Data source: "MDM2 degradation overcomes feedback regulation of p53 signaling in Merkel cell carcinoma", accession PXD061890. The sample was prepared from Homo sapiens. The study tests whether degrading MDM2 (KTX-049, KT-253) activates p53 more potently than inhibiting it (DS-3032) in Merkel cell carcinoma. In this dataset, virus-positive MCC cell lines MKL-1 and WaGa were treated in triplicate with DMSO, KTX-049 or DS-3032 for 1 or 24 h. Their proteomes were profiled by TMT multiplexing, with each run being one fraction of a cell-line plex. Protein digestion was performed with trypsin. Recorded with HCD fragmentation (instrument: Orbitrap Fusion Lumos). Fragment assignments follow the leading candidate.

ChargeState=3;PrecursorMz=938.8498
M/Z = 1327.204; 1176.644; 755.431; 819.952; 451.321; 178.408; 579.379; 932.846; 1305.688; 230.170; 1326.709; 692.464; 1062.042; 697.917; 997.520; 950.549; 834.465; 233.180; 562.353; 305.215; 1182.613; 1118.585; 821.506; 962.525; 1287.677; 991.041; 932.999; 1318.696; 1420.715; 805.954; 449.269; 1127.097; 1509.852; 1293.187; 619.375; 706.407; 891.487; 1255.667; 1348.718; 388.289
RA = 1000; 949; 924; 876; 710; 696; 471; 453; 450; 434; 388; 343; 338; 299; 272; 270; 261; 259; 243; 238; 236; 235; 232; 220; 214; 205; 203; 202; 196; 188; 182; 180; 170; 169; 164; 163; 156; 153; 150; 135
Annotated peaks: 451.321 y1 +K[+304.2071]; 579.379 y2 +Q; 692.464 y3 +L; 821.506 y4 +E; 950.549 y5 +E; 1176.644 y7 +PE; 1305.688 y8 +E; 1420.715 y9 +D; 991.041 y12²⁺ +GAK[+304.2071]; 1127.097 y15²⁺ +GSQ; 449.269 b2 +[+304.2071]-GS; 562.353 b3 +L; 619.375 b4 +G; 706.407 b5 +S; 834.465 b6 +Q; 891.487 b7 +G; 962.525 b8 +A; 697.917 b9²⁺ +K[+304.2071]; 1509.852 b10 +D; 755.431 b10²⁺; 819.952 b11²⁺ +E; 932.999 b13²⁺ +PE; 997.520 b14²⁺ +E; 1062.042 b15²⁺ +E; 1118.585 b16²⁺ +L; 1182.613 b17²⁺ +Q; 1287.677 y8-H2O; 932.846 precursor-H2O³⁺; 305.215 cleaved tag
Likeliest peptide: [+304.2071]-GSLGSQGAK[+304.2071]DEPEEELQK[+304.2071]
How sure: confident, 99%
Runners-up: none
Modifications: a TMTpro tag on the N-terminus, a TMTpro tag on K9 and a TMTpro tag on K18
Calculated mass: 2813.5229 Da
Explained intensity: 72%
Cleavages seen: 15 of 17
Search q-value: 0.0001
From protein: Treacle protein (TCOF1, Q13428)
Residues: 1406-1423
Observed mass: 2813.528 Da